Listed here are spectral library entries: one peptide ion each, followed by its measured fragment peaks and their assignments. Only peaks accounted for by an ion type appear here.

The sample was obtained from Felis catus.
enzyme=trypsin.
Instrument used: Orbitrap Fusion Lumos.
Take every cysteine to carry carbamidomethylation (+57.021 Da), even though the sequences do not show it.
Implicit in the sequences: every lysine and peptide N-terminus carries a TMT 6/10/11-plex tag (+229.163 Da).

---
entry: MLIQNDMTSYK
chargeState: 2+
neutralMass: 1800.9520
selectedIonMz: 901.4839
mz: [136.08,230.17,333.22,361.21,376.27,446.30,474.29,539.34,559.38,587.38,626.37,715.44,727.42,801.48,829.47,858.46,892.47,892.97,927.48,944.51,973.48,1087.53,1176.59,1198.56,1215.58,1263.62,1328.67,1441.75]
h: [8,100,20,64,37,15,81,21,12,42,35,25,21,8,9,36,9,26,6,41,19,32,13,12,29,7,16,12]
label: ["Y immonium","cleaved tag","a1","b1","y1","a2","b2","y2","a3","b3","y3","b4","y4","a5","b5","y5","precursor-H2O(2+)","precursor-NH3(2+)","b6-NH3","b6","y6","y7","b8","y8-NH3","y8","b9","y9","y10"]
Est. probability: 0.99

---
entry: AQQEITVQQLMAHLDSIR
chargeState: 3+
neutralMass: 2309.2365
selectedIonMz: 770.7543
mz: [101.07,102.05,110.07,173.13,175.12,201.12,230.17,257.12,370.70,375.23,429.27,490.26,528.29,529.33,557.32,603.34,658.38,686.37,740.40,799.45,811.44,882.48,900.50,942.48,981.56,999.56,1055.56,1127.62,1183.62,1294.65,1311.68]
h: [19,12,31,11,26,13,40,18,16,36,26,13,12,18,36,37,29,100,46,57,52,45,67,74,28,35,37,25,32,17,20]
label: ["Q immonium","E immonium","H immonium","internal TV-CO","y1","internal TV","cleaved tag","internal QQ","y6(2+)","y3","b2","y4","y9(2+)","a3","b3","y5","a4","b4","y6","b5","y7","b6-H2O","b6","y8","b7-H2O","b7","y9","b8","y10","y11-NH3","y11"]
Est. probability: 0.99

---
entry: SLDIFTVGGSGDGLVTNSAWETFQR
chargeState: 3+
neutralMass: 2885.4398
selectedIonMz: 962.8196
mz: [120.08,159.09,175.12,201.12,202.08,230.17,303.18,430.29,450.24,545.31,551.29,658.40,680.34,777.47,805.46,866.41,888.50,906.51,937.45,987.57,1005.58,1024.48,1062.60,1119.61,1138.52,1221.55,1239.57,1338.64,1435.72]
h: [34,17,22,18,9,30,15,12,19,100,39,68,29,12,71,36,58,76,29,42,44,22,29,11,33,12,97,43,16]
label: ["F immonium","W immonium","y1","internal TV","internal NS","cleaved tag","y2","b2","y3","b3","y4","b4","y5","a5","b5","y6","b6-H2O","b6","y7","b7-H2O","b7","y8","b8","b9","y9","y10-H2O","y10","y11","b13"]
Est. probability: 0.99

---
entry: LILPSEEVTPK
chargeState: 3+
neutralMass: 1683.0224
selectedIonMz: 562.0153
mz: [102.05,183.11,201.12,230.17,237.17,259.09,287.69,296.12,314.13,315.26,343.25,376.27,443.18,456.34,473.33,541.43,569.42,574.37,673.44,735.49,753.50,854.55,882.55,983.59,1011.59]
h: [13,4,8,36,26,5,6,7,4,7,20,71,6,31,100,3,76,26,7,13,14,4,28,5,39]
label: ["E immonium","internal VT-H2O","internal VT","cleaved tag","y2(2+)","internal EE","y3(2+)","internal PSE-H2O","internal PSE","a1","b1","y1","internal PSEE","b2","y2","a3","b3","y3","y4","b5-H2O","b5","a6","b6","a7","b7"]
Est. probability: 0.99